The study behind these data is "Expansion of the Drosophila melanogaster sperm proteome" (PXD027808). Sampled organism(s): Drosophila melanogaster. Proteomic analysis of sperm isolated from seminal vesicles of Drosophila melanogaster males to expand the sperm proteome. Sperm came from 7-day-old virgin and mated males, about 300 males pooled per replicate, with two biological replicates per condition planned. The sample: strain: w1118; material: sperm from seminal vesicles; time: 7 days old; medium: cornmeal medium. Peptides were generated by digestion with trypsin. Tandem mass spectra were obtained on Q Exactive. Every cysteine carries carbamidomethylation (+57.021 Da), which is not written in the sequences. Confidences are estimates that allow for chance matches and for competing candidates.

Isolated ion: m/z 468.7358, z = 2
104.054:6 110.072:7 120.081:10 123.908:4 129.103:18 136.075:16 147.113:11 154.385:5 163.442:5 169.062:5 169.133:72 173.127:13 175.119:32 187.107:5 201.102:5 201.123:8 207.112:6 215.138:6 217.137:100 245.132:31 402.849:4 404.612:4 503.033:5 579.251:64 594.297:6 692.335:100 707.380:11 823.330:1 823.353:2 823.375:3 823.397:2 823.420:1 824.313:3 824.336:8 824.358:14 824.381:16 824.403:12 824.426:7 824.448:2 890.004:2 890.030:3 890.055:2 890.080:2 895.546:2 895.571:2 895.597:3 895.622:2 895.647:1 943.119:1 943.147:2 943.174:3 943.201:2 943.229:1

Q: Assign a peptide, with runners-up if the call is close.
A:
* IMISGMER, strong

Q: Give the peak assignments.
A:
692.34: y6
217.14: a2
579.25: y5
175.12: y1
245.13: b2
173.13: internal IS-CO
201.12: internal IS
104.05: imm. M
823.38: y7